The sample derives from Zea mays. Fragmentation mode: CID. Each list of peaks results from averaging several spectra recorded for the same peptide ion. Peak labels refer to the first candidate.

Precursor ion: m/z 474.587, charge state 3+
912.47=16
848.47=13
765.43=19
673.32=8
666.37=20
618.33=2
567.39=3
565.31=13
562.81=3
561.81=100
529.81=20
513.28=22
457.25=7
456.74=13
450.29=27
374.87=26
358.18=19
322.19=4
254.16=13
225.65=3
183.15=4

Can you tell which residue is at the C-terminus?
Lysine (K).

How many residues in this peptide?
Length: 12 residues.

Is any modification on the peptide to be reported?
Yes, it carries oxidation on M6.

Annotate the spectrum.
225.65 y3 2+
358.18 internal-PLM(ox)
374.87 y9 3+
450.29 y3
456.74 y7 2+
457.25 internal-PLM(ox)V
513.28 y8 2+
529.81 y9-CH4SO 2+
561.81 y9 2+
565.31 y4
666.37 y5
673.32 internal-PLM(ox)VTD
765.43 y6
848.47 y7-CH4SO
912.47 y7

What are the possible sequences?
EGLPLM(ox)VTDFRK - 99%